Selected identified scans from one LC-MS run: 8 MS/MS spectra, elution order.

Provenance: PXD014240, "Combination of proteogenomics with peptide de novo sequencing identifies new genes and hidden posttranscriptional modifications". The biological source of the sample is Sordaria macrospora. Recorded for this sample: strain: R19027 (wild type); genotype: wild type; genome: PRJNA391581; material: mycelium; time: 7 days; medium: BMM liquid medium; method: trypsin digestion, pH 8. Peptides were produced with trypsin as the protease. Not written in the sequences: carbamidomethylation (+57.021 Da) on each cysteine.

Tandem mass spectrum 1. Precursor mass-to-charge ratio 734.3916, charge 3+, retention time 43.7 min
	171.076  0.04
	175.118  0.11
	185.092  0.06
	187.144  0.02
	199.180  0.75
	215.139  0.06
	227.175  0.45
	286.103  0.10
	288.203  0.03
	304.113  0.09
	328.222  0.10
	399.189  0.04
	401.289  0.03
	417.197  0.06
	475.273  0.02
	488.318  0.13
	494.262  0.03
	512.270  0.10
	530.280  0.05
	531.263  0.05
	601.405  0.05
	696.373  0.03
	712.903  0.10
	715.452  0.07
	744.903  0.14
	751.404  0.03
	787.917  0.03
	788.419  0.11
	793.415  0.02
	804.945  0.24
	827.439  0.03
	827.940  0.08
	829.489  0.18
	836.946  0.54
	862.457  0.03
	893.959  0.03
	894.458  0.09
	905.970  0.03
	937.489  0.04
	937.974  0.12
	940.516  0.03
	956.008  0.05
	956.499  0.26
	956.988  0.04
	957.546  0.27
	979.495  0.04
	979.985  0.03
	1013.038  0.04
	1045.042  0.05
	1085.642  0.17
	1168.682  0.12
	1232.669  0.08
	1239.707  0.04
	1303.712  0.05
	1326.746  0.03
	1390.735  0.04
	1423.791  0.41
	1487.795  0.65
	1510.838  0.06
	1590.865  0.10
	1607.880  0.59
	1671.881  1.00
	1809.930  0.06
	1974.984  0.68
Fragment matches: 175.118: y1 | 288.203: y2 | 401.289: y3 | 488.318: y4 | 601.405: y5 | 715.452: y6 | 829.489: y7 | 957.546: y8 | 1085.642: y9 | 1232.669: y10 | 1303.712: y11 | 1390.735: y12 | 1487.795: y13 | 787.917: y14++ | 1671.881: y15 | 893.959: y16++ | 1974.984: y18 | 227.175: b2 | 328.222: b3 | 530.280: b5 | 940.516: y8-NH3 | 1168.682: y10-CH4SO | 1239.707: y11-CH4SO | 1326.746: y12-CH4SO | 1423.791: y13-CH4SO | 1510.838: y14-CH4SO | 1607.880: y15-CH4SO | 827.439: y15-H2O++ | 1809.930: y17-CH4SO | 512.270: b5-H2O | 793.415: b8-H2O | 199.180: a2 | 185.092: int(PS) | 187.144: int(LT-CO) | 215.139: int(LT) | 286.103: int(TSD-H2O) | 304.113: int(TSD) | 417.197: int(LTSD)
Peptide call: ILTSDPSPSAM[Oxidation]KQNNLSLLR
Assignment confidence: almost certain, 99%

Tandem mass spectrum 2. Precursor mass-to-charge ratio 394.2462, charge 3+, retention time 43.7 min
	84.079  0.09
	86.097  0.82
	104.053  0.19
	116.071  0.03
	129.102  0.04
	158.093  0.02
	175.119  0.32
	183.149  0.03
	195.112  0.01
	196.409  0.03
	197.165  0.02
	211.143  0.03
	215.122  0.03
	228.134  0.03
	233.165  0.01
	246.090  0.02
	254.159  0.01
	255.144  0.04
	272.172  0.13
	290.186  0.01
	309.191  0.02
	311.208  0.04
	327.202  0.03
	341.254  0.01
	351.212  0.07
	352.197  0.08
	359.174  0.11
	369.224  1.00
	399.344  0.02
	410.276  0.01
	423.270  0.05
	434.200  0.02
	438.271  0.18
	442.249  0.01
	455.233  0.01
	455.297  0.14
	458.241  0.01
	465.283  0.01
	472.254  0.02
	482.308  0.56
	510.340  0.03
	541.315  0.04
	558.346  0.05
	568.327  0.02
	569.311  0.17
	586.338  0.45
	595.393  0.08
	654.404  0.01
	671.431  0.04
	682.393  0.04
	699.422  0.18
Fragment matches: 175.119: y1 | 272.172: y2 | 369.224: y3 | 482.308: y4 | 595.393: y5 | 341.254: b3 | 455.297: b4 | 586.338: b5 | 699.422: b6 | 158.093: y1-NH3 | 254.159: y2-H2O | 255.144: y2-NH3 | 351.212: y3-H2O | 352.197: y3-NH3 | 465.283: y4-NH3 | 211.143: b2-NH3 | 438.271: b4-NH3 | 568.327: b5-H2O | 569.311: b5-NH3 | 682.393: b6-NH3 | 558.346: a5 | 671.431: a6 | 195.112: int(PP) | 228.134: int(LN) | 246.090: int(NM) | 327.202: int(VLN) | 359.174: int(LNM) | 458.241: int(VLNM) | 86.097: Imm-L/I | 104.053: Imm-M
Peptide call: KVLNMLLPPR
Assignment confidence: almost certain, 99%

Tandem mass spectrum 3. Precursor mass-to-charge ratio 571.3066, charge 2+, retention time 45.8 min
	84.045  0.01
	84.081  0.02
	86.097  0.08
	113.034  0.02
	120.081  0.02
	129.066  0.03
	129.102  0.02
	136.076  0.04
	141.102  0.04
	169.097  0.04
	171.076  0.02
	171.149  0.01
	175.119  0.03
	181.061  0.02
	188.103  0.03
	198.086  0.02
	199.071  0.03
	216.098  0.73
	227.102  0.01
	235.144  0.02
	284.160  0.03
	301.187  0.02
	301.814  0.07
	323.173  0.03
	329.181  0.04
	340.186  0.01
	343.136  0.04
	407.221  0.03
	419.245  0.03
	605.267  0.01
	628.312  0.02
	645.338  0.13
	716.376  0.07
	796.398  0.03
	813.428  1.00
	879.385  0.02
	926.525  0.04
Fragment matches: 175.119: y1 | 419.245: y3 | 645.338: y5 | 323.173: y5++ | 716.376: y6 | 813.428: y7 | 407.221: y7++ | 216.098: b2 | 329.181: b3 | 628.312: y5-NH3 | 796.398: y7-NH3 | 198.086: b2-H2O | 199.071: b2-NH3 | 188.103: a2 | 301.187: a3 | 141.102: int(PA-CO) | 169.097: int(PA) | 227.102: int(PE) | 340.186: int(PEL) | 84.045: Imm-E-H2O | 86.097: Imm-L/I
Peptide call: TNIPAPELMR
Assignment confidence: almost certain, 99%

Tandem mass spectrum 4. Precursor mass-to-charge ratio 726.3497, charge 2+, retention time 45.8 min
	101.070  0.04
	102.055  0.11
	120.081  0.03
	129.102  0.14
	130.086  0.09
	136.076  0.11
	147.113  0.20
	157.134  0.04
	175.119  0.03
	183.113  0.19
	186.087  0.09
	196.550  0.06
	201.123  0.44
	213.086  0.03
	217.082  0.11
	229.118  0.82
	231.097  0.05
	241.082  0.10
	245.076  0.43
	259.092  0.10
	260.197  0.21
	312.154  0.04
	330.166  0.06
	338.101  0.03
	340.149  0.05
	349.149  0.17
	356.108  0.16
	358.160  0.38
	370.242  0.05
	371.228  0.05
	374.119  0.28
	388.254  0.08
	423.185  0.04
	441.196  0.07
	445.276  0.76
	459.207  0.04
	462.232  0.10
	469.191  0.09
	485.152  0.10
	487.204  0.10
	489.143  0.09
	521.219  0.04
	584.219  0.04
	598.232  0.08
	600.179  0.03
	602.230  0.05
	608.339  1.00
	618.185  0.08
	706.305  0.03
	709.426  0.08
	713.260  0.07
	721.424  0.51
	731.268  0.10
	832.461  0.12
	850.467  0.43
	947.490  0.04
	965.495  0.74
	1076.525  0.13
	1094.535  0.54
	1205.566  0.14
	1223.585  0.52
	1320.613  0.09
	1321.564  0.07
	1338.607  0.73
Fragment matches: 147.113: y1 | 260.197: y2 | 388.254: y3 | 445.276: y4 | 608.339: y5 | 721.424: y6 | 850.467: y7 | 965.495: y8 | 1094.535: y9 | 1223.585: y10 | 1338.607: y11 | 229.118: b2 | 358.160: b3 | 487.204: b4 | 602.230: b5 | 731.268: b6 | 129.102: y1-H2O | 130.086: y1-NH3 | 370.242: y3-H2O | 371.228: y3-NH3 | 832.461: y7-H2O | 947.490: y8-H2O | 1076.525: y9-H2O | 1205.566: y10-H2O | 340.149: b3-H2O | 469.191: b4-H2O | 584.219: b5-H2O | 713.260: b6-H2O | 201.123: a2 | 330.166: a3 | 459.207: a4 | 186.087: int(GQ) | 217.082: int(DE-CO) | 231.097: int(EE-CO) | 241.082: int(EE-H2O) | 245.076: int(DE) | 259.092: int(EE) | 349.149: int(YGQ) | 356.108: int(DEE-H2O) | 374.119: int(DEE) | 462.232: int(LYGQ) | 489.143: int(DEED) | 101.070: Imm-Q | 102.055: Imm-E | 136.076: Imm-Y
Peptide call: IDEEDELYGQIK
Assignment confidence: almost certain, 99%

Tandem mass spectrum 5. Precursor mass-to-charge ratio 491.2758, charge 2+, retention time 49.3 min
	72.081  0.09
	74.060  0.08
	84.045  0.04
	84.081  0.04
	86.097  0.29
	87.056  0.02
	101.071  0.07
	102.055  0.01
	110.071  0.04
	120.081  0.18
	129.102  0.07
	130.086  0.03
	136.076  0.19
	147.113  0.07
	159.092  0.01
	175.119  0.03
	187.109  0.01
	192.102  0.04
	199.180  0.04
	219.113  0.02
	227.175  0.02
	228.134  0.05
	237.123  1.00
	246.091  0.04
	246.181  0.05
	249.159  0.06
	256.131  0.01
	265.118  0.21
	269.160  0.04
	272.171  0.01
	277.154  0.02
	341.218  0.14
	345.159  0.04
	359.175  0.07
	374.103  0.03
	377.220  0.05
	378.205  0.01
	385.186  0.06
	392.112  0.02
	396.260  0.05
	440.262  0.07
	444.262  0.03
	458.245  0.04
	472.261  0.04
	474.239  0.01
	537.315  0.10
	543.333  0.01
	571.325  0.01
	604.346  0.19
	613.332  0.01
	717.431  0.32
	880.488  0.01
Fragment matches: 147.113: y1 | 246.181: y2 | 377.220: y3 | 604.346: y5 | 717.431: y6 | 880.488: y7 | 265.118: b2 | 378.205: b3 | 129.102: y1-H2O | 130.086: y1-NH3 | 474.239: y4-NH3 | 74.060: a1 | 237.123: a2 | 199.180: int(LL-CO) | 227.175: int(LL) | 228.134: int(LN) | 246.091: int(NM) | 249.159: int(YL-CO) | 277.154: int(YL) | 341.218: int(LLN) | 345.159: int(NMV) | 359.175: int(LNM) | 458.245: int(LNMV) | 472.261: int(LLNM) | 72.081: Imm-V | 84.081: Imm-K-NH3 | 86.097: Imm-L/I | 87.056: Imm-N | 136.076: Imm-Y
Peptide call: TYLLNMVK
Assignment confidence: almost certain, 99%

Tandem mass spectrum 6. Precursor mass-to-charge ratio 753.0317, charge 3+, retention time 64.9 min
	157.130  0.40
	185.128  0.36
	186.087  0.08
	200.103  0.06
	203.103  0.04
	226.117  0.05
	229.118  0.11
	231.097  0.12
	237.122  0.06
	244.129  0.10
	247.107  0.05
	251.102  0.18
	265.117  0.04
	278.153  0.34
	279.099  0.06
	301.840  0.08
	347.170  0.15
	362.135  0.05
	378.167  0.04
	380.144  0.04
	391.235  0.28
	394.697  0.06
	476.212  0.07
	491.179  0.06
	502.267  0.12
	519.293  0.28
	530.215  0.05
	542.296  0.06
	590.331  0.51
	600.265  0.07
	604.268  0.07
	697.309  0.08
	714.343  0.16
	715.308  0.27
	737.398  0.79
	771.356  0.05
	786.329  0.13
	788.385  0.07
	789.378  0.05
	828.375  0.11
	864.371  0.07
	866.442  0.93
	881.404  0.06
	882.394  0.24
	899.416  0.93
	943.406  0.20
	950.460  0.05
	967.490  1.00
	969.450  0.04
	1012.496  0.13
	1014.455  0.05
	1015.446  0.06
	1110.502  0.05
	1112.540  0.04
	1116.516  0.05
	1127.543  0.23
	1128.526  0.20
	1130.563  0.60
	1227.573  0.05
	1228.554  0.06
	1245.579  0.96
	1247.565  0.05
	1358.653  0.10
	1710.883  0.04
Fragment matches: 278.153: y2 | 391.235: y3 | 519.293: y4 | 590.331: y5 | 737.398: y6 | 866.442: y7 | 967.490: y8 | 1130.563: y9 | 1245.579: y10 | 1358.653: y11 | 185.128: b2 | 542.296: b5 | 714.343: b7 | 771.356: b8 | 899.416: b9 | 1012.496: b10 | 1127.543: b11 | 502.267: y4-NH3 | 950.460: y8-NH3 | 1112.540: y9-H2O | 1227.573: y10-H2O | 1228.554: y10-NH3 | 697.309: b7-NH3 | 881.404: b9-H2O | 882.394: b9-NH3 | 1110.502: b11-NH3 | 186.087: int(GQ) | 200.103: int(AQ) | 203.103: int(TE-CO) | 229.118: int(ID) | 231.097: int(TE) | 237.122: int(YT-CO) | 244.129: int(DK) | 247.107: int(YT-H2O) | 251.102: int(DY-CO) | 265.117: int(YT) | 279.099: int(DY) | 347.170: int(FAQ) | 362.135: int(DYT-H2O) | 378.167: int(TEF) | 380.144: int(DYT) | 476.212: int(EFAQ)
Peptide call: LADKNGDGQIDYTEFAQIMK
Assignment confidence: almost certain, 99%

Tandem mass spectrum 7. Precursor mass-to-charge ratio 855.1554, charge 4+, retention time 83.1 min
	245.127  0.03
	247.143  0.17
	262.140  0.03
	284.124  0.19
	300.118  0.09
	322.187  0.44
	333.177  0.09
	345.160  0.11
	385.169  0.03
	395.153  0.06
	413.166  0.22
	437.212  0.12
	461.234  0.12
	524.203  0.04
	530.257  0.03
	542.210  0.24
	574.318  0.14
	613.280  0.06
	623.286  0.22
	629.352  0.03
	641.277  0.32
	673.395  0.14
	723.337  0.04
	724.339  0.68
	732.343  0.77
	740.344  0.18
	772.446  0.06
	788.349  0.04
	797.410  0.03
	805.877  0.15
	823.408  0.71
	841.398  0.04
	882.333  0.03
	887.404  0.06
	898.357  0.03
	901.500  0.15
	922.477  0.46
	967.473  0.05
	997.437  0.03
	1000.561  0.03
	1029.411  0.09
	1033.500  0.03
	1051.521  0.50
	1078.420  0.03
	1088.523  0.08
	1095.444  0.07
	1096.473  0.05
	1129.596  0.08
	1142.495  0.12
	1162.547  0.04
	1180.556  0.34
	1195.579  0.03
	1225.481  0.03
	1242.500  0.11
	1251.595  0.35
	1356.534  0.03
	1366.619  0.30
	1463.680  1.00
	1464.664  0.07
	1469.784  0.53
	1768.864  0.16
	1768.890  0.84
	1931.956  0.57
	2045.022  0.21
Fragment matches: 262.140: y2 | 333.177: y3 | 461.234: y4 | 574.318: y5 | 673.395: y6 | 772.446: y7 | 901.500: y8 | 1000.561: y9 | 1129.596: y10 | 629.352: y11++ | 1469.784: y13 | 1768.890: y16 | 1931.956: y17 | 2045.022: y18 | 345.160: b3 | 1095.444: b10 | 1242.500: b11 | 1078.420: b10-NH3 | 1225.481: b11-NH3 | 1356.534: b12-NH3 | 300.118: int(PSD)
Peptide call: NVMTGSYNNNFMIYPSDPDKEVEVVLQADK
Assignment confidence: almost certain, 99%

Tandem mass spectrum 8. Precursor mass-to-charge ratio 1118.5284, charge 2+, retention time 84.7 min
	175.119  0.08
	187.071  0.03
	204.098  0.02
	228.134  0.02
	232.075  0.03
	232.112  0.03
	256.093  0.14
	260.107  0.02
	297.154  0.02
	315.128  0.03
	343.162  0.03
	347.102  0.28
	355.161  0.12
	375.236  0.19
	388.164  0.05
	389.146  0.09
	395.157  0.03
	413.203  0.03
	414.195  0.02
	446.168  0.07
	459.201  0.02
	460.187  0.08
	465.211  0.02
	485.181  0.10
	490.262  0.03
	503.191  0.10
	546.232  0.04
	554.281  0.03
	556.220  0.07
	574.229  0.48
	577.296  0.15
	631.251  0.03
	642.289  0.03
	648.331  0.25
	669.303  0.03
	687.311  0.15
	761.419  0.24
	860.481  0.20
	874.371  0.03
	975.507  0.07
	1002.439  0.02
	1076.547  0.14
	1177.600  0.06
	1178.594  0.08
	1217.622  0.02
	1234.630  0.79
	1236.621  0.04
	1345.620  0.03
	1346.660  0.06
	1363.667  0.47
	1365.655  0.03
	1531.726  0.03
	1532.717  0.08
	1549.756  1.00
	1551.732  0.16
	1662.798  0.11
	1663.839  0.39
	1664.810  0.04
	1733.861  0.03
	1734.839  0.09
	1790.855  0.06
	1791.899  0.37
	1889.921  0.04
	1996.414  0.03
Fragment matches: 175.119: y1 | 375.236: y3 | 490.262: y4 | 577.296: y5 | 648.331: y6 | 761.419: y7 | 860.481: y8 | 975.507: y9 | 1076.547: y10 | 1177.600: y11 | 1234.630: y12 | 1363.667: y13 | 1549.756: y14 | 1733.861: y16 | 187.071: b2 | 347.102: b3 | 446.168: b4 | 503.191: b5 | 574.229: b6 | 687.311: b7 | 1002.439: b9 | 1217.622: y12-NH3 | 1346.660: y13-NH3 | 1531.726: y14-H2O | 1532.717: y14-NH3 | 485.181: b5-H2O | 556.220: b6-H2O | 669.303: b7-H2O | 546.232: a6 | 228.134: int(VGA) | 232.075: int(AC) | 232.112: int(CV-CO) | 260.107: int(CV) | 388.164: int(ACVG) | 1178.594: y11 iso1
Peptide call: DACVGAIWEGTTDVLASDTVR
Assignment confidence: almost certain, 99%